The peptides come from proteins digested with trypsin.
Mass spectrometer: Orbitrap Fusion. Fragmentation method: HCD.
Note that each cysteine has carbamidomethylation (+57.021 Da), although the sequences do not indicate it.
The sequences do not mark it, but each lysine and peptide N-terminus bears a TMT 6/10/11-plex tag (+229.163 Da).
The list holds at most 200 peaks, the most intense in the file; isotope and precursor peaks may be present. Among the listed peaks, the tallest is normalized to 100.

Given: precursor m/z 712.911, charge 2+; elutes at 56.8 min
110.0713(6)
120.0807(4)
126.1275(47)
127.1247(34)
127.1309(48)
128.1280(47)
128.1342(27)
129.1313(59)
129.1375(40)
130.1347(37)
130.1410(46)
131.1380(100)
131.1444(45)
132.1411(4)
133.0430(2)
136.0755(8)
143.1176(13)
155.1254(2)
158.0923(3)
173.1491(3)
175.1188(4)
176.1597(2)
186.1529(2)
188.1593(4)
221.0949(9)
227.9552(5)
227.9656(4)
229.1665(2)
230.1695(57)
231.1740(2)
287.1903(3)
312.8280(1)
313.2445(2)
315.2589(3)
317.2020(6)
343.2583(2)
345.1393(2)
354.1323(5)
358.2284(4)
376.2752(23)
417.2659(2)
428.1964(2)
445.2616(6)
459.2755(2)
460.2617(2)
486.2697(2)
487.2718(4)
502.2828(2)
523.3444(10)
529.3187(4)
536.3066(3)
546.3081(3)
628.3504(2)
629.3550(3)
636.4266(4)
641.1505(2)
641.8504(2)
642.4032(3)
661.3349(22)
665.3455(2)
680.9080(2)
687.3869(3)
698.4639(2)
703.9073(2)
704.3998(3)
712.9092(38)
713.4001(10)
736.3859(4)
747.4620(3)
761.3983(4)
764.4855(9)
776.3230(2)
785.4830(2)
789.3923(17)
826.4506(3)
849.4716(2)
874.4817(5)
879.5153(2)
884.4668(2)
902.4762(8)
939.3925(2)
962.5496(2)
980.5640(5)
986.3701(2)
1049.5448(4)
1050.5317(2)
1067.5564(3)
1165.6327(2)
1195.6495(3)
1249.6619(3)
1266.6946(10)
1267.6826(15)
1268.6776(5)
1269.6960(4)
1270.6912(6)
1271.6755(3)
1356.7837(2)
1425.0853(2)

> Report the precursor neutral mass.
First m/z − 1.00728, then × 2: 1423.807 Da.

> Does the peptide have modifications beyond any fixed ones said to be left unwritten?
Negative.

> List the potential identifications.
1) SQTDQLFK, confident

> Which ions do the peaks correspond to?
reporter ion 131.1380
reporter ion 129.1313
intact tag 230.1695
reporter ion 127.1309
reporter ion 128.1280
reporter ion 126.1275
reporter ion 130.1410
reporter ion 131.1444
reporter ion 129.1375
p++ 712.9092
reporter ion 130.1347
reporter ion 127.1247
reporter ion 128.1342
y1 376.2752
b4 661.3349
b5 789.3923
y2 523.3444
y4 764.4855
b6 902.4762
b1 317.2020
b2 445.2616
a6 874.4817
y6 980.5640
imm F 120.0807
a5 761.3983
y3 636.4266
reporter ion 13C 132.1411
b7 1049.5448
y4-NH3 747.4620
b3 546.3081
p-NH3++ 704.3998
p-H2O++ 703.9073
y5 879.5153
intact tag 13C 231.1740
a2 417.2659
int QTD 345.1393
y6-H2O 962.5496
b6-H2O 884.4668

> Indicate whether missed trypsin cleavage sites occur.
Missed sites: 0.

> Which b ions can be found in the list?
b1, b2, b3, b4, b5, b6 and b7.

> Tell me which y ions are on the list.
y1, y2, y3, y4, y5 and y6.

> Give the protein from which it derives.
[Pyruvate dehydrogenase (acetyl-transferring)] kinase, mitochondrial (Pdk, P91622), residues 302 to 309.